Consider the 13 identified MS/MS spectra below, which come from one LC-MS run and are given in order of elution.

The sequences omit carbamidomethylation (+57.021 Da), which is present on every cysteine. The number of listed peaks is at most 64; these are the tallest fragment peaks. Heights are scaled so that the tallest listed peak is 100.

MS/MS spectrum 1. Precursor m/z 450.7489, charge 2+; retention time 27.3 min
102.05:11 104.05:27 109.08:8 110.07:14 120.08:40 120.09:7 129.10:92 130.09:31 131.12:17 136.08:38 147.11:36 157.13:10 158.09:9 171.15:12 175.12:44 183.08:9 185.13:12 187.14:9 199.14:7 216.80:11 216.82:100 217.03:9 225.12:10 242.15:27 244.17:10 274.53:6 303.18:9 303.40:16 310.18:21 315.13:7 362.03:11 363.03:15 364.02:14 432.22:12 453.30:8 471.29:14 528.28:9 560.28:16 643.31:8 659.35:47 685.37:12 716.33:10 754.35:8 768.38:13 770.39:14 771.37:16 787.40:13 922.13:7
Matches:
1) LQVQEQR, 99%
PTMs: none
Calculated mass: 899.4825 Da
Precursor neutral mass: 899.483 Da
Stretches of unproven order: E5-Q6
Annotation: imm E 102.05 | y1-NH3 158.09 | y1 175.12 | b2-NH3 225.12 | b2 242.15 | y3 432.22 | y4 560.28 | y5 659.35 | y6 787.40

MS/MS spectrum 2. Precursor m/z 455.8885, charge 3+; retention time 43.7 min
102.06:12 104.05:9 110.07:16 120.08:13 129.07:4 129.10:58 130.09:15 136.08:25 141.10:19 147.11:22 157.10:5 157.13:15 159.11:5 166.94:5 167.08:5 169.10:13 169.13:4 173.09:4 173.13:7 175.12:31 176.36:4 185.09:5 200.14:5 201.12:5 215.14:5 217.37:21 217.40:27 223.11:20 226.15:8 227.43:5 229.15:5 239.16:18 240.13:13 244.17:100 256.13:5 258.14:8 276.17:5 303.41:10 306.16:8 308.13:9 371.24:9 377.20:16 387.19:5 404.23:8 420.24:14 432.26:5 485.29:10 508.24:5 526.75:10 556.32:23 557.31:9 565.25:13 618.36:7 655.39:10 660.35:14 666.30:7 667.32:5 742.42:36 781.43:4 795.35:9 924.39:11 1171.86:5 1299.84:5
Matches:
1) LAEKEETGMAMR, 99%
PTMs: none
Calculated mass: 1364.6428 Da
Organism: Homo sapiens
Precursor neutral mass: 1364.644 Da
Stretches of unproven order: L1-E3
Annotation: imm E 102.06 | imm M 104.05 | a2 157.13 | y1 175.12 | y2 306.16 | y3 377.20 | y4 508.24 | y9++ 526.75 | y5 565.25 | y6 666.30 | y7 795.35 | y8 924.39
Probably mixed in: APSVANPVR, charge 2, m/z 455.76; its peaks: b2 169.10 | b3 256.13 | y3 371.24 | y4 485.29 | y5 556.32 | y6 655.39 | y7 742.42

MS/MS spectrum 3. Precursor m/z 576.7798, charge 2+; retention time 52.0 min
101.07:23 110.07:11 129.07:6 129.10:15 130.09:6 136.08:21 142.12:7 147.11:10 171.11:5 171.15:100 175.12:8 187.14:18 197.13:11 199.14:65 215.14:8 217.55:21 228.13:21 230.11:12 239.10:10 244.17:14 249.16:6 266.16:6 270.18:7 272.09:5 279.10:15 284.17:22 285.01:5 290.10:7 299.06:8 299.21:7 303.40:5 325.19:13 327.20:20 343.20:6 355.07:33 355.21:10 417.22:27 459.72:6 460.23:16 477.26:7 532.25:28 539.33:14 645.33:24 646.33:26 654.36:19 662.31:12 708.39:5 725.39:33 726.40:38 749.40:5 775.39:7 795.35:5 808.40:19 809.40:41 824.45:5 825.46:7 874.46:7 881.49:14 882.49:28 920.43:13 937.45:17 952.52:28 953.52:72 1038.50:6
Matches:
1) YDVLSGNQEK, 90%
PTMs: none
Calculated mass: 1151.5459 Da
Organism: Homo sapiens
Precursor neutral mass: 1151.545 Da
Stretches of unproven order: Y1-D2, S5-E9
Annotation: imm Q 101.07 | y1-H2O 129.10 | y1-NH3 130.09 | imm Y 136.08 | y1 147.11 | b2 279.10 | y6 662.31 | y7 775.39 | y8 874.46

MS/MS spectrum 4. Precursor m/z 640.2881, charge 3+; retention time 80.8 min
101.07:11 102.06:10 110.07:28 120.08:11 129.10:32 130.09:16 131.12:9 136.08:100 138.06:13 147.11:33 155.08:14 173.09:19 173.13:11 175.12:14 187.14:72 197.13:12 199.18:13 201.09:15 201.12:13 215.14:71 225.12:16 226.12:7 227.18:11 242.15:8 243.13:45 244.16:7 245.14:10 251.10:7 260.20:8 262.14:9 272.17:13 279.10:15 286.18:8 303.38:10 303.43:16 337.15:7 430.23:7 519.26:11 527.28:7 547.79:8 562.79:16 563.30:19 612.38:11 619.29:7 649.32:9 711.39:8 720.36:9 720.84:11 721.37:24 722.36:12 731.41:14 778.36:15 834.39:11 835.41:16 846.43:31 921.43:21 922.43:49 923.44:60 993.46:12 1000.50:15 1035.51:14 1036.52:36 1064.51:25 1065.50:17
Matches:
1) EAYDSDNPQHEEMLLK, 90%
PTMs: none
Calculated mass: 1917.8415 Da
Organism: Homo sapiens
Precursor neutral mass: 1917.842 Da
Stretches of unproven order: E1-A2, S5-N7, P8-M13
Annotation: imm Q 101.07 | a1 102.06 | imm H 110.07 | y1-H2O 129.10 | y1-NH3 130.09 | imm Y 136.08 | y1 147.11 | a2 173.09 | y3++ 187.14 | b2 201.09 | y2 260.20 | y9++ 562.79 | y9++ isotope 563.30 | y12++ 720.84 | y13++ 778.36

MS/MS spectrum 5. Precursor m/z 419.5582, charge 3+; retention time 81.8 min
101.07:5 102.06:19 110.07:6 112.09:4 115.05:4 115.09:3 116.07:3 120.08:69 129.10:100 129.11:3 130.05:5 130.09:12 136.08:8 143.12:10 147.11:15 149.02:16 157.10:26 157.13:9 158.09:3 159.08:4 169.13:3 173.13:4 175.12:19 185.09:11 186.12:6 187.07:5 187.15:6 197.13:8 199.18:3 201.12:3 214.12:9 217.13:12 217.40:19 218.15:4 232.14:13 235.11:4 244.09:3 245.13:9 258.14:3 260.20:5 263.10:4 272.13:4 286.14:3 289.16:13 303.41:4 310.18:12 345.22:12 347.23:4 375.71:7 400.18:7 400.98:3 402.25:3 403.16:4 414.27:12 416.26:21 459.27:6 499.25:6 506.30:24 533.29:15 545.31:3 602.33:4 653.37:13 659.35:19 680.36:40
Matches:
1) VNVDAVGGEALGR, 99%
PTMs: none
Calculated mass: 1255.6521 Da
Organism: Homo sapiens
Precursor neutral mass: 1255.653 Da
Stretches of unproven order: V1-N2, V3-A5
Annotation: imm E 102.06 | imm R-NH3 112.09 | imm R 129.11 | y1-NH3 158.09 | y1 175.12 | a2 186.12 | b2 214.12 | y2 232.14 | y3 345.22 | y4 416.26 | b5 499.25 | y5 545.31 | y6 602.33 | y7 659.35

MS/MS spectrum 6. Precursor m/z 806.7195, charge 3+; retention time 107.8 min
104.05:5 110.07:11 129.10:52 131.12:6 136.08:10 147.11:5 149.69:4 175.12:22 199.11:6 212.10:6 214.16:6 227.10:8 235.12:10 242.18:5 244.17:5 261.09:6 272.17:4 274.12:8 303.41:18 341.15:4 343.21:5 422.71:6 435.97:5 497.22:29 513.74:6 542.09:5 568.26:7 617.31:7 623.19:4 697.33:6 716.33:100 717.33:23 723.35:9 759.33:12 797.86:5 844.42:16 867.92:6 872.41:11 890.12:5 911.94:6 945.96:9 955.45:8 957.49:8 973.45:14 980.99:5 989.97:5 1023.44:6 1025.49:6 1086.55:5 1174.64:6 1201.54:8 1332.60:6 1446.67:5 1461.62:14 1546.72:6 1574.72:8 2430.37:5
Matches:
1) ICANHYITPMMELKPNAGSDR, 99%
PTMs: only the fixed ones
Calculated mass: 2417.1290 Da
Organism: Homo sapiens
Precursor neutral mass: 2417.137 Da
Stretches of unproven order: I1-C2, A3-H5, P9-M10, P15-D20
Annotation: imm M 104.05 | imm H 110.07 | imm Y 136.08 | y1 175.12 | internal-TP 199.11 | internal-PN 212.10 | internal-LK 242.18 | internal-ME 261.09 | b2 274.12 | y8++ 422.71 | y7 716.33 | y13++ 723.35 | b6 759.33 | y8 844.42 | b7 872.41 | y16++ 911.94 | b8-H2O 955.45 | y9 957.49 | b8 973.45 | y10 1086.55 | b10 1201.54 | b11 1332.60 | b12 1461.62 | y14 1546.72 | b13 1574.72

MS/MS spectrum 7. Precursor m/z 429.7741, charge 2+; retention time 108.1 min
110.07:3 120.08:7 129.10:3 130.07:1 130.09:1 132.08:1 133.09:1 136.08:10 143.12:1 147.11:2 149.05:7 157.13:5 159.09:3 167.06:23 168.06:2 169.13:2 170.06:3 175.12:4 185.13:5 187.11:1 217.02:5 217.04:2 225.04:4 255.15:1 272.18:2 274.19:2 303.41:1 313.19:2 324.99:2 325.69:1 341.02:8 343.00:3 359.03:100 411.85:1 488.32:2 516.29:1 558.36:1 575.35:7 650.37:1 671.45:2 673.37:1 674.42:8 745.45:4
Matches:
1) LAVSSLLR, 90%
PTMs: none
Calculated mass: 857.5335 Da
Organism: Homo sapiens
Precursor neutral mass: 857.534 Da
Stretches of unproven order: S5-L7
Annotation: a2 157.13 | y1 175.12 | b2 185.13 | y4 488.32 | y5 575.35 | y6 674.42 | y7 745.45

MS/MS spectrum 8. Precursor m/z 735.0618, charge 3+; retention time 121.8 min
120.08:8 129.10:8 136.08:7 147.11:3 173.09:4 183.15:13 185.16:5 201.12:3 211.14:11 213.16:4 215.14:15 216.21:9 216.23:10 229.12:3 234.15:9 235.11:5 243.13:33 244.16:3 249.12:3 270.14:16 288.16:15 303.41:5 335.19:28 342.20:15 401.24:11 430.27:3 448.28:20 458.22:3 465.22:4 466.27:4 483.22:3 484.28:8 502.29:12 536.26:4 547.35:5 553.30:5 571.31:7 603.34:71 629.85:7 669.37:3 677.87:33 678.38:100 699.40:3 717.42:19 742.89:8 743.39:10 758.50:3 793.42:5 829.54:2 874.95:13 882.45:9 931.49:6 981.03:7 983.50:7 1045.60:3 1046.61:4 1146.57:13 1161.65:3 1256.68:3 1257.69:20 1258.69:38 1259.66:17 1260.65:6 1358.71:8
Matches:
1) IEVLYTPTAMIRPDPPHPR, 90%
PTMs: none
Calculated mass: 2202.1619 Da
Organism: Homo sapiens
Precursor neutral mass: 2202.164 Da
Stretches of unproven order: I1-E2, P7-D14, P15-R19
Annotation: imm Y 136.08 | a2 215.14 | b2 243.13 | internal-PTA 270.14 | b3 342.20 | y5 603.34 | y13++ 742.89 | y13++ isotope 743.39 | y14++ 793.42 | y15++ 874.95 | y16++ 931.49 | y17++ 981.03

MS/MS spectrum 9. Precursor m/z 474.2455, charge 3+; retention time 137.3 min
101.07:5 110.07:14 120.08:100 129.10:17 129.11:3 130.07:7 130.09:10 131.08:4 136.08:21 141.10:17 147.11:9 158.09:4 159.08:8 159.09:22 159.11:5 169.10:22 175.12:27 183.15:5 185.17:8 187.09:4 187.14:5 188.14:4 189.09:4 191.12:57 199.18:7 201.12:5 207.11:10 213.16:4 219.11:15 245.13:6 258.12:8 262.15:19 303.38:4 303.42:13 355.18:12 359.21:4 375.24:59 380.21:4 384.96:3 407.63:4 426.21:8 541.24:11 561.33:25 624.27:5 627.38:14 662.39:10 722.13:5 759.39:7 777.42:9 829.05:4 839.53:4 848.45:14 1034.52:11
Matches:
1) AFPAWADTSVLSR, 99%
PTMs: none
Calculated mass: 1419.7147 Da
Organism: Homo sapiens
Precursor neutral mass: 1419.715 Da
Stretches of unproven order: A1-F2, P3-A4, S9-V10
Annotation: imm F 120.08 | imm R 129.11 | internal-PA-CO 141.10 | y1-NH3 158.09 | imm W 159.09 | internal-PA 169.10 | y1 175.12 | internal-VL-CO 185.17 | internal-TS 189.09 | a2 191.12 | internal-LS 201.12 | internal-VL 213.16 | b2 219.11 | y2-NH3 245.13 | internal-AW 258.12 | y2 262.15 | internal-PAW 355.18 | y3 375.24 | y7-H2O++ 380.21 | internal-PAWA 426.21 | internal-PAWAD 541.24 | y5 561.33 | y6 662.39 | y7 777.42 | y8 848.45 | y9 1034.52

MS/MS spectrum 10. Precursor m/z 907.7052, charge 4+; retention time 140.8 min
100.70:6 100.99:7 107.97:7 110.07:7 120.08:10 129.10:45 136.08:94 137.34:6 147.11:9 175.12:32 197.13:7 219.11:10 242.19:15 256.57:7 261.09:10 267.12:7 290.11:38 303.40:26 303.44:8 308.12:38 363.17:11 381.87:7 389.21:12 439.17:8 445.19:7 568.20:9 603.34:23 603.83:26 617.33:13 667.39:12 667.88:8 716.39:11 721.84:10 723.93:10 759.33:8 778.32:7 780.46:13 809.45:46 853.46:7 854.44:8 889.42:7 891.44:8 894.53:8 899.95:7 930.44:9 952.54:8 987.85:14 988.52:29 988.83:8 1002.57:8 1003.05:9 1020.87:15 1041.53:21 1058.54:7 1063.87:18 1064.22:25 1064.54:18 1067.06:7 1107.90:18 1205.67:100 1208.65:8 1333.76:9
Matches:
1) GSYMEVEDNRSQVETDDLILKPGVVHVIDVDR, 99%
PTMs: none
Calculated mass: 3626.7886 Da
Organism: Homo sapiens
Precursor neutral mass: 3626.792 Da
Stretches of unproven order: G1-Y3, E7-V13, T15-D16, D17-L18, P22-V24, I28-D29, V30-D31
Annotation: imm H 110.07 | imm Y 136.08 | y1 175.12 | internal-LK 242.19 | internal-ME 261.09 | b3-H2O 290.11 | b3 308.12 | y3 389.21 | b4 439.17 | b5 568.20 | y11++ 603.34 | y11++ isotope 603.83 | y5 617.33 | y12++ 667.39 | y6 716.39 | y13++ 723.93 | b7-H2O 778.32 | y14++ 780.46 | y7 853.46 | y16++ 894.53 | y8 952.54 | y26+++ 987.85 | y18++ 1002.57 | y27+++ 1020.87 | y28+++ 1063.87 | y19++ 1067.06 | y11 1205.67 | y12 1333.76

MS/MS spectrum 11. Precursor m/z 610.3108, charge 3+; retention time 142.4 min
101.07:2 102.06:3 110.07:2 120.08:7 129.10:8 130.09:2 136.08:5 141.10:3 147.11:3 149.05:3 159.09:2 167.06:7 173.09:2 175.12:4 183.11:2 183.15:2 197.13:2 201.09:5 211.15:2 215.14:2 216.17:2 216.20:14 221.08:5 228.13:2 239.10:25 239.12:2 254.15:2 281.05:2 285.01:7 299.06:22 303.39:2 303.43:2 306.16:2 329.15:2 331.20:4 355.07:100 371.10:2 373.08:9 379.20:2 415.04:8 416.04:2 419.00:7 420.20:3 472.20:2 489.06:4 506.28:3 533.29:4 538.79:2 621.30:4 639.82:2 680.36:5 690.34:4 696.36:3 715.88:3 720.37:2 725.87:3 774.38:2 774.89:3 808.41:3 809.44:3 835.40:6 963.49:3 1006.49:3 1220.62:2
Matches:
1) [Gln->pyro-Glu]-QGLPATSDIKDVDSLMR, 90%
PTMs: cyclisation to pyroglutamate on the N-terminus
Calculated mass: 1827.9037 Da
Organism: Homo sapiens
Precursor neutral mass: 1827.911 Da
Stretches of unproven order: Q1-L3, S7-D8, S14-L15
Annotation: imm Q 101.07 | y1 175.12 | a3 254.15 | y2 306.16 | b4 379.20 | y4 506.28 | y9++ 538.79 | y5 621.30 | y11++ 639.82 | y12++ 690.34 | y6 720.37 | y13++ 725.87 | y14++ 774.38 | y14++ isotope 774.89 | y7 835.40 | y8 963.49

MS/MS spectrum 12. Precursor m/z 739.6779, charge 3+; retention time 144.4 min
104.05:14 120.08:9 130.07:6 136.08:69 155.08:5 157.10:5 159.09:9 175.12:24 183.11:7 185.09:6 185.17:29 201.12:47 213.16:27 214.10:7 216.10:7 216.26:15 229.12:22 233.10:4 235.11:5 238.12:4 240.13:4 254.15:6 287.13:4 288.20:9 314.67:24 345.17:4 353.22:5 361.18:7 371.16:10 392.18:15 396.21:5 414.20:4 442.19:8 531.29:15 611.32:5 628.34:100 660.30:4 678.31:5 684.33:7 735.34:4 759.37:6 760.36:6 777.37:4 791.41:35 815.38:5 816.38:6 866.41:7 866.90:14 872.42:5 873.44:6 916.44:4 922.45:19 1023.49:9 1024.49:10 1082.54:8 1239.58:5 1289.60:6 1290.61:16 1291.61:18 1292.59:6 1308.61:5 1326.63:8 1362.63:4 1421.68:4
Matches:
1) WWDEQGVYAPLHSMNDLR, 90%
PTMs: none
Calculated mass: 2216.0109 Da
Organism: Homo sapiens
Precursor neutral mass: 2216.012 Da
Stretches of unproven order: W1-A9, P10-H12, S13-D16
Annotation: imm M 104.05 | imm Y 136.08 | imm W 159.09 | y1 175.12 | y2 288.20 | a2 345.17 | y6 735.34 | y9 1082.54
Probably mixed in: DLYANTVLSGGTTMYPGIADR, charge 3, m/z 739.03; its peaks: b2 229.12 | y3 361.18 | b3 392.18 | y5 531.29 | y6 628.34 | b6 678.31 | b7 777.37 | y7 791.41 | y8 922.45 | y9 1023.49

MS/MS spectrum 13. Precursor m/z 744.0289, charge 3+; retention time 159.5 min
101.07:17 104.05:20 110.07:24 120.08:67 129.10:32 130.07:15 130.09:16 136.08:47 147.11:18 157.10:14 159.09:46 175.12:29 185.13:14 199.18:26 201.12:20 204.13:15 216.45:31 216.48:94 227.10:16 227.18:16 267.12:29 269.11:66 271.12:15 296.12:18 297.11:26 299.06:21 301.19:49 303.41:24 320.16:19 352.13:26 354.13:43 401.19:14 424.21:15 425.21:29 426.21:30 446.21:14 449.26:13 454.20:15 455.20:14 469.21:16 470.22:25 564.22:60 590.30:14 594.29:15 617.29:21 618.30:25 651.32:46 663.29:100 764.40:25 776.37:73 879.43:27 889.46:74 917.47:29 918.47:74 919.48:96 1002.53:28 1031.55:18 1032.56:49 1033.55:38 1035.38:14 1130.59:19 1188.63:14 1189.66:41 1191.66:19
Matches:
1) ASWTWGPEGQGAILLVNCDR, 90%
PTMs: only the fixed ones
Calculated mass: 2229.0637 Da
Organism: Homo sapiens
Precursor neutral mass: 2229.065 Da
Stretches of unproven order: A1-T4, W5-Q10, G11-A12, N17-D19
Annotation: imm Q 101.07 | imm W 159.09 | y1 175.12 | b4 446.21 | y4 564.22 | y5 663.29 | y6 776.37 | y7 889.46 | y8 1002.53 | y10 1130.59

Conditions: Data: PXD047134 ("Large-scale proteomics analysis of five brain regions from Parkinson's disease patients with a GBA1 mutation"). Sampled organism(s): Homo sapiens. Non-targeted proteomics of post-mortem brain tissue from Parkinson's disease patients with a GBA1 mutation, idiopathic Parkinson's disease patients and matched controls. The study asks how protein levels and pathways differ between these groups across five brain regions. Sample details: material: brain tissue; clinical group: idiopathic Parkinson's disease. The sample was digested using trypsin. Run on Q Exactive HF, fragmented with HCD.